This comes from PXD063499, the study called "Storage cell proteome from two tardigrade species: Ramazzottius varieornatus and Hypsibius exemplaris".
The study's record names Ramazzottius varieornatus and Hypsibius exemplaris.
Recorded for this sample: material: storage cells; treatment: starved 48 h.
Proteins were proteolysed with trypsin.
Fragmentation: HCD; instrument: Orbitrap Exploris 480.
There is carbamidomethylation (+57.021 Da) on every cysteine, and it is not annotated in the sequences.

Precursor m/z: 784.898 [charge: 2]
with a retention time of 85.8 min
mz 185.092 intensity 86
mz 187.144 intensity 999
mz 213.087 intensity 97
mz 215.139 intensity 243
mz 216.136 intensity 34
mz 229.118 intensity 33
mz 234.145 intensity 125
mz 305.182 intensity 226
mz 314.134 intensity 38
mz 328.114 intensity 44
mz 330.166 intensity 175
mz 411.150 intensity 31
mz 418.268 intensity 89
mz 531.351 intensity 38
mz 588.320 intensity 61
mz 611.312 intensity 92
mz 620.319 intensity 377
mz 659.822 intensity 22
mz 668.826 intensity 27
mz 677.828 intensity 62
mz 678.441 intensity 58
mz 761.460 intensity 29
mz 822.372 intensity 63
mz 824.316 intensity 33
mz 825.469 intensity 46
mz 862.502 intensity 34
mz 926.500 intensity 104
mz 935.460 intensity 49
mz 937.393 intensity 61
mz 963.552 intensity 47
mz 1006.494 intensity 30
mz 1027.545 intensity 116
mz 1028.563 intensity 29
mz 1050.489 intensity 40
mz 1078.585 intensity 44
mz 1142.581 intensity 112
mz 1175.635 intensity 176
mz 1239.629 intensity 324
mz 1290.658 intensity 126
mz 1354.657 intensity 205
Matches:
* TIDPDTTM(ox)FLIASK - 99%
Modifications: oxidation on M8; Calculated mass: 1567.7804 Da; Share of listed intensity explained: 90%; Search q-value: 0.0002; Protein match: Glucose-6-phosphate isomerase (RvY_08128-1, A0A1D1VAG9); Location: 201-214; Residues the ladder does not order: T1-I2, T7-F9, S13-K14
Peak labels:
int DP-CO 185.092
a_2+ 187.144
int DP 213.087
b_2+ 215.139
y_2-H2O+ 216.136
int ID 229.118
y_2+ 234.145
y_3+ 305.182
int PDT 314.134
int DPD 328.114
b_3+ 330.166
y_4+ 418.268
y_5+ 531.351
y_11-CH4SO++ 588.320
y_11-H2O++ 611.312
y_11++ 620.319
y_12-H2O++ 668.826
y_12++ 677.828
y_7-CH4SO+ 761.460
y_8-CH4SO+ 862.502
y_8+ 926.500
y_9-CH4SO+ 963.552
y_9+ 1027.545
y_10-CH4SO+ 1078.585
y_10+ 1142.581
y_11-CH4SO+ 1175.635
y_11+ 1239.629
y_12-CH4SO+ 1290.658
y_12+ 1354.657